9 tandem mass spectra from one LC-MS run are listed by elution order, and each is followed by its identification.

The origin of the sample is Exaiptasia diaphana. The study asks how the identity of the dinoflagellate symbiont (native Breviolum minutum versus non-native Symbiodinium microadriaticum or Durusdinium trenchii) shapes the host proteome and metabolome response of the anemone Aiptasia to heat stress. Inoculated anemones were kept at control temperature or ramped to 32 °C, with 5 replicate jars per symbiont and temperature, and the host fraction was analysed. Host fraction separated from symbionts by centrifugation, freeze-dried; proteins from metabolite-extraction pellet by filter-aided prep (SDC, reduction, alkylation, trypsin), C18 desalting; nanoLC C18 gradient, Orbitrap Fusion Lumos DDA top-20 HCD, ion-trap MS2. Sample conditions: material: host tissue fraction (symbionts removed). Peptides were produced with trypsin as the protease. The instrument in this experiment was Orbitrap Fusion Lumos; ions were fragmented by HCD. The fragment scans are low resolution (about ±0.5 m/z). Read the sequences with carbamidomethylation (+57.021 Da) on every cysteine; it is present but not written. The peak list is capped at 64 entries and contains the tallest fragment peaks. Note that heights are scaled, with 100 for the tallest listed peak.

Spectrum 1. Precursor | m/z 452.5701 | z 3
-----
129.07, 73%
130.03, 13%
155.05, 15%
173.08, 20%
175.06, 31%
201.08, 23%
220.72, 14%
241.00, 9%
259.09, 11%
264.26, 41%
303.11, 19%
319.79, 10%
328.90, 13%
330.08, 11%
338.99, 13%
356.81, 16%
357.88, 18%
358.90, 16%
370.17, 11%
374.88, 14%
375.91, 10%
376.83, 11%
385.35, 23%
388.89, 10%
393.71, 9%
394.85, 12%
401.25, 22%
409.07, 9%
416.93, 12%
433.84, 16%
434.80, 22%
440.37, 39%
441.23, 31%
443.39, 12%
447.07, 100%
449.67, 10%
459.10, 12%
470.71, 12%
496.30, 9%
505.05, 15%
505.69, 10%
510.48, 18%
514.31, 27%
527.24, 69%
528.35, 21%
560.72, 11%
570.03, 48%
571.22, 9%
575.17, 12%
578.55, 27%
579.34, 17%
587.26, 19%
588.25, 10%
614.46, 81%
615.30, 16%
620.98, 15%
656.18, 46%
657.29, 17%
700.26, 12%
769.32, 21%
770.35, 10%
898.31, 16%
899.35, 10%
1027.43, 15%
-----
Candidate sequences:
- KAEEELESHKR | confident
Calculated monoisotopic mass: 1354.6841 Da
Explained intensity: 40%
Source protein: Tropomyosin (A0A913XTS2)
Neutral mass: 1354.688 Da
Peak assignments:
- y10^2, 614.46
- y4, 527.24
- y5, 656.18
- y4^2, 264.26
- y3, 440.37
- y1, 175.06
- y8^2, 514.31
- y6^2, 385.35
- y4 iso1, 528.35
- y6, 769.32
- y2, 303.11
- b5, 587.26
- y5 iso1, 657.29
- y8, 1027.43
- y3^2 or b4-H2O^2, 220.72
- y5^2, 328.90
- b6, 700.26
- y6 iso1, 770.35
- b5 iso1, 588.25
- y7^2 or b8-H2O^2, 449.67

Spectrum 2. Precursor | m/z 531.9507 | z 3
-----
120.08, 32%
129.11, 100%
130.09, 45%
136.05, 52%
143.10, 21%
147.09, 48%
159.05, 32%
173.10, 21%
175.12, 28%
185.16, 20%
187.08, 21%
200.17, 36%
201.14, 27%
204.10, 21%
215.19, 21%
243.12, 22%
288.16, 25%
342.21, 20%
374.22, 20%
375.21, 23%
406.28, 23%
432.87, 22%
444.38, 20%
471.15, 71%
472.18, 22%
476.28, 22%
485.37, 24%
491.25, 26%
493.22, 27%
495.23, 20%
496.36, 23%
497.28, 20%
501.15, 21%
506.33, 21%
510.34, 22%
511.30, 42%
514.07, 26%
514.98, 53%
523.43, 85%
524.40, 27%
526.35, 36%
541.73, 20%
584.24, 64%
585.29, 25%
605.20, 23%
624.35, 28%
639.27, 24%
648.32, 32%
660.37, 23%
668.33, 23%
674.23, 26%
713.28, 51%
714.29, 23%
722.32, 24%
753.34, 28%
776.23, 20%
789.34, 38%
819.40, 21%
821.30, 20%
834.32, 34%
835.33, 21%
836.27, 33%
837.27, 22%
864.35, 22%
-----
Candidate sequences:
- RNAELEQEIHNLK | confident
Calculated monoisotopic mass: 1592.8271 Da
Explained intensity: 34%
Source protein: Uncharacterized protein (A0A913WWE5)
Neutral mass: 1592.830 Da
Peak assignments:
- a1 or y1-H2O, 129.11
- b4, 471.15
- b5, 584.24
- b2^2, 136.05
- b6, 713.28
- y1, 147.09
- y4, 511.30
- y6, 753.34
- y5, 624.35
- y4-H2O, 493.22
- b5 iso1, 585.29
- b6 iso1, 714.29
- b4 iso1, 472.18
- a2 or y2-NH3, 243.12
- y7-NH3, 864.35
- y3, 374.22
- b3, 342.21

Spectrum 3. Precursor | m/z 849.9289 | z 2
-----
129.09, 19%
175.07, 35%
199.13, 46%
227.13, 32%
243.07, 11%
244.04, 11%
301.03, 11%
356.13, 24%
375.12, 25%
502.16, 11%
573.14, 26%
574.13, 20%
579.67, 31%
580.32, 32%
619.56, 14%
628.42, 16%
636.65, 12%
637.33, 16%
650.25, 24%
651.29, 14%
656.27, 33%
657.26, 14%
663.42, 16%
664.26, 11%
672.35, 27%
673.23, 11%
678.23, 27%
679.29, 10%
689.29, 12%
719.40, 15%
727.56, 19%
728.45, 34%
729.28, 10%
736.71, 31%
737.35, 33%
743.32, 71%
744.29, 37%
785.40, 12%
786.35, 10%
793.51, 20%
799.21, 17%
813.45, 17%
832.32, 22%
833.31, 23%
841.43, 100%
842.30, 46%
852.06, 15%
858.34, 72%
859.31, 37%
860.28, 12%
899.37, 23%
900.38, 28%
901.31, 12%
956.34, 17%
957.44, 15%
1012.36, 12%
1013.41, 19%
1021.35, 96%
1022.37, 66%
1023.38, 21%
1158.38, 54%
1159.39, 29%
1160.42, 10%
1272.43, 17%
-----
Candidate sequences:
- LIEANHYDSPAIAER | confident
Calculated monoisotopic mass: 1697.8373 Da
Explained intensity: 53%
Source protein: Spectrin alpha chain (A0A913XIN2)
Neutral mass: 1697.843 Da
Peak assignments:
- y9, 1021.35
- y8, 858.34
- y7, 743.32
- y9 iso1, 1022.37
- y10, 1158.38
- a2, 199.13
- y8 iso1, 859.31
- y7 iso1, 744.29
- y1, 175.07
- y6, 656.27
- b2, 227.13
- y13^2, 736.71
- y10^2, 579.67
- y10 iso1, 1159.39
- y12^2, 672.35
- b6, 678.23
- y3, 375.12
- a6, 650.25
- b3, 356.13
- y14^2, 793.51
- b8, 956.34
- y11, 1272.43
- y6 iso1, 657.26
- y11^2, 636.65
- b6 iso1, 679.29

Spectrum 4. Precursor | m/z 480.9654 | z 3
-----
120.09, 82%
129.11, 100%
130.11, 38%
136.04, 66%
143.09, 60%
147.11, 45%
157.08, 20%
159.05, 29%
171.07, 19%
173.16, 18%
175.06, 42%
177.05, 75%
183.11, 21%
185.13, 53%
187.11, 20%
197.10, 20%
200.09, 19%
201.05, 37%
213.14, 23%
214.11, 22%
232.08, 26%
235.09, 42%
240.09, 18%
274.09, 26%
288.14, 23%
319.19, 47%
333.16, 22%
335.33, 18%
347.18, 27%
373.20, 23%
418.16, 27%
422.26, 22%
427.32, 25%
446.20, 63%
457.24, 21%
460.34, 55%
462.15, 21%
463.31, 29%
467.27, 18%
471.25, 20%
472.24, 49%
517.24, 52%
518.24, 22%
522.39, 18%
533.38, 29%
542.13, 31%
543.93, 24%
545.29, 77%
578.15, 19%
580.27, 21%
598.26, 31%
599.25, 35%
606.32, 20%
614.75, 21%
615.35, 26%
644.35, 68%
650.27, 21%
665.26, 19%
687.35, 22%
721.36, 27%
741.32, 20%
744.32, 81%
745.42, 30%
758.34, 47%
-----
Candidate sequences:
- VIKQEVGGLGISIK | confident
Calculated monoisotopic mass: 1439.8712 Da
Explained intensity: 30%
Source protein: Beta-1-syntrophin (A0A913WUK0)
Neutral mass: 1439.874 Da
Peak assignments:
- y1-H2O, 129.11
- y8, 744.32
- y4, 460.34
- a2, 185.13
- y5, 517.24
- y1, 147.11
- b4^2, 235.09
- b5, 598.26
- y8 iso1, 745.42
- y3, 347.18
- b2, 213.14
- y5 iso1, 518.24
- y7, 687.35
- y9^2, 422.26
- y12^2, 614.75
- b5-H2O, 580.27
- b3^2, 171.07

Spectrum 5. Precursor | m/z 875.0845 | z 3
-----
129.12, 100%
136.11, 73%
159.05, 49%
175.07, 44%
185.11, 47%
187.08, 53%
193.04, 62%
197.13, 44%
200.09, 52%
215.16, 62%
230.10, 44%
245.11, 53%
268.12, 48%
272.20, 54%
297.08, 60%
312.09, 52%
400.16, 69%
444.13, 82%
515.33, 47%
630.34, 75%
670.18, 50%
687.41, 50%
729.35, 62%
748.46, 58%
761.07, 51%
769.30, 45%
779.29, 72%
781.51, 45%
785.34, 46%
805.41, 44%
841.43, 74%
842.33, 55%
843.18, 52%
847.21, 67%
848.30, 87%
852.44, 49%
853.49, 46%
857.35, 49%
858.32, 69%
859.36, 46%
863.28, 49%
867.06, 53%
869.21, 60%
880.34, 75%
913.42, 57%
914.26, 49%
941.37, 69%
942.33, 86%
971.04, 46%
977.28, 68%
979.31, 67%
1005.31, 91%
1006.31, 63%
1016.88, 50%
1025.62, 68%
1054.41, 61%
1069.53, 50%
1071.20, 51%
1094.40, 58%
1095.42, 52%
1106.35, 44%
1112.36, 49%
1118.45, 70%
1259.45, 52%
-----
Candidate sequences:
- QANM(ox)INNETASTTLIM(ox)EVDDKPR | confident
Calculated monoisotopic mass: 2622.2265 Da
Explained intensity: 26%
Source protein: Uncharacterized protein (A0A913XQA7)
Neutral mass: 2622.232 Da
Peak assignments:
- y8, 1005.31
- y5, 630.34
- y9, 1118.45
- y3, 400.16
- y7, 858.32
- y18^2, 1025.62
- y8 iso1, 1006.31
- y6, 729.35
- precursor-H2O^3, 869.21
- y2, 272.20
- b2, 200.09
- y13^2, 761.07
- b20^2, 1112.36
- y4, 515.33
- y7 iso1, 859.36
- y1, 175.07

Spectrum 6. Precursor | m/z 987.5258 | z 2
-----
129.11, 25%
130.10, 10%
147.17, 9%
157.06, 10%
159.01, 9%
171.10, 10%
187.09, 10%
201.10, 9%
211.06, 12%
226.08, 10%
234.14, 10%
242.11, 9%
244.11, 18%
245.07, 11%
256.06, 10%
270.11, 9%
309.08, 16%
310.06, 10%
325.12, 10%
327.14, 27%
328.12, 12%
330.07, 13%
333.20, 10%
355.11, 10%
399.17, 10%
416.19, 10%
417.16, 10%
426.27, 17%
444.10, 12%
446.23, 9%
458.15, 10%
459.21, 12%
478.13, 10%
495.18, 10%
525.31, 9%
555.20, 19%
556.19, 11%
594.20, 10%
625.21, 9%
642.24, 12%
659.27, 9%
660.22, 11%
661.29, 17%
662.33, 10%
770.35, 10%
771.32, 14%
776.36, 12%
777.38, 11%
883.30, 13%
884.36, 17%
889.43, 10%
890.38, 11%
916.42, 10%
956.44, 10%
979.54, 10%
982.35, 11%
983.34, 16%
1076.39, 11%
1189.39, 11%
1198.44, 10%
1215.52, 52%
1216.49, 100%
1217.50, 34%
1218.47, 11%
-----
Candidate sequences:
- GVSTVESVPTQLDSQIVSK | confident
Calculated monoisotopic mass: 1973.0317 Da
Explained intensity: 32%
Source protein: Saccharopine dehydrogenase NADP binding domain-containing protein (A0A913Y7T0)
Neutral mass: 1973.037 Da
Peak assignments:
- y11, 1215.52
- b4-H2O, 327.14
- a2 or y1-H2O, 129.11
- b6-H2O, 555.20
- b3, 244.11
- y6, 661.29
- b7-H2O, 642.24
- y7, 776.36
- b5, 444.10
- b7, 660.22
- a5, 416.19
- y2, 234.14
- b2, 157.06
- b3-H2O, 226.08
- y3, 333.20
- y8, 889.43
- y1, 147.17
- y4, 446.23

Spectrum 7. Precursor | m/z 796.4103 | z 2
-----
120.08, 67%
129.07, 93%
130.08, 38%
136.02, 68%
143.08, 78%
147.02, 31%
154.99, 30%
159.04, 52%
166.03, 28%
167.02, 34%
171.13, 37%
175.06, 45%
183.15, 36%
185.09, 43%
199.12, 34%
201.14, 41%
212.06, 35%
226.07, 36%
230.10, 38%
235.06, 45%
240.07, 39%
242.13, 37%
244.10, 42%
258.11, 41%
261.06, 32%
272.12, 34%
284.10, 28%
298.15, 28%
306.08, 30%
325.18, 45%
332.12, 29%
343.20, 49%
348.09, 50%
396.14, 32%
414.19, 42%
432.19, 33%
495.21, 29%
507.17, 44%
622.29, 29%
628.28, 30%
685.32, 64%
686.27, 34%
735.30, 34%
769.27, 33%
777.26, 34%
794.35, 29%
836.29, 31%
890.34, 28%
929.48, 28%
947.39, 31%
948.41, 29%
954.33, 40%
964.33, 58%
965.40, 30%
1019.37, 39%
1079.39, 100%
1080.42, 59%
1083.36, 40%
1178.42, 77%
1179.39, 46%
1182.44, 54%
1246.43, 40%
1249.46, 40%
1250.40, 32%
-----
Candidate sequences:
- AASLAVDQTLDNFAR | confident
Calculated monoisotopic mass: 1590.8002 Da
Explained intensity: 40%
Neutral mass: 1590.806 Da
Peak assignments:
- y9, 1079.39
- b2, 143.08
- y10, 1178.42
- F immonium, 120.08
- y9 iso1, 1080.42
- y8, 964.33
- b4, 343.20
- y10 iso1, 1179.39
- y1, 175.06
- b4-H2O, 325.18
- y4, 507.17
- b5, 414.19
- y11, 1249.46
- b3, 230.10
- b3-H2O, 212.06
- y6, 735.30
- y11 iso1, 1250.40
- b5-H2O, 396.14
- y7, 836.29
- y8 iso1, 965.40
- b7, 628.28
- b6-H2O, 495.21
- y5, 622.29

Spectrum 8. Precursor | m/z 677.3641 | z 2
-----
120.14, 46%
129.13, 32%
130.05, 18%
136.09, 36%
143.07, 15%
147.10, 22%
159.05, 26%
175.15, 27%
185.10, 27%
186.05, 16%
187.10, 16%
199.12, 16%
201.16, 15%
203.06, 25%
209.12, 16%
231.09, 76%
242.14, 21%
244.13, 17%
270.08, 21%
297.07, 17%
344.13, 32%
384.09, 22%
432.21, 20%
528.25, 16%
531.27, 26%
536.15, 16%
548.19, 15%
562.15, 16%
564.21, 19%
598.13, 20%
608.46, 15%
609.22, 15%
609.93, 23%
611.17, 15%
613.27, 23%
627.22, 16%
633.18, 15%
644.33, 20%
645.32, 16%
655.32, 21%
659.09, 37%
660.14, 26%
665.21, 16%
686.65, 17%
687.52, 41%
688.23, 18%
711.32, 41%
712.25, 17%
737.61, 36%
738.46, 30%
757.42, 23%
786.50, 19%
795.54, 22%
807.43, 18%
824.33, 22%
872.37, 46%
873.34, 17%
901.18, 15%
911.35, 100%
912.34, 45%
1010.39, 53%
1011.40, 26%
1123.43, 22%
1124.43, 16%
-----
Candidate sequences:
- TEIVSLFNGFAR | confident
Calculated monoisotopic mass: 1352.7089 Da
Explained intensity: 38%
Source protein: Uncharacterized protein (A0A913WQK7)
Neutral mass: 1352.714 Da
Peak assignments:
- y8, 911.35
- b2, 231.09
- y9, 1010.39
- F immonium, 120.14
- y8 iso1, 912.34
- y6, 711.32
- b3, 344.13
- y1, 175.15
- y9 iso1, 1011.40
- a2, 203.06
- y10, 1123.43
- y7, 824.33
- y4-H2O, 432.21
- y5, 564.21
- y7-NH3, 807.43
- y6 iso1, 712.25
- y10 iso1, 1124.43

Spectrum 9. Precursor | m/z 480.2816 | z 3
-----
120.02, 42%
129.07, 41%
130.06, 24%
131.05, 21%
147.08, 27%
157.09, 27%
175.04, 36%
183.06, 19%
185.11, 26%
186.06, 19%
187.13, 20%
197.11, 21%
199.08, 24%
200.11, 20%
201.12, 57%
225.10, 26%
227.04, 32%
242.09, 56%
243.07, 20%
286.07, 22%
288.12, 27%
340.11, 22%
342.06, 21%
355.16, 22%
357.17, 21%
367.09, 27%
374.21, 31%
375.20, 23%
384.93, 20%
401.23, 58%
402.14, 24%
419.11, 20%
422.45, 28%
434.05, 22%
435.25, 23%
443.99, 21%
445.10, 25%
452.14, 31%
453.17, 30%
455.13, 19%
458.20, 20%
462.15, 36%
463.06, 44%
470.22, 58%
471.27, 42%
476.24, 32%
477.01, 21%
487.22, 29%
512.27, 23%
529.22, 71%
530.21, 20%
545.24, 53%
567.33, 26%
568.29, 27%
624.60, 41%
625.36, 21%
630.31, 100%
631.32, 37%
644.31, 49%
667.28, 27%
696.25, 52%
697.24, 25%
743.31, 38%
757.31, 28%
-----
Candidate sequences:
- LQLDPELTQILR | confident
Calculated monoisotopic mass: 1437.8191 Da
Explained intensity: 38%
Source protein: Angiotensin-converting enzyme (A0A913XTC7)
Neutral mass: 1437.823 Da
Peak assignments:
- y5, 630.31
- y4, 529.22
- b4, 470.22
- y3, 401.23
- y3^2, 201.12
- b2, 242.09
- b6, 696.25
- y6, 743.31
- y5 iso1, 631.32
- y1, 175.04
- b4-H2O, 452.14
- y2, 288.12
- b2-NH3, 225.10
- b5 or b10-H2O^2, 567.33
- b6 iso1, 697.24
- y4-NH3, 512.27
- b3, 355.16
- y4 iso1, 530.21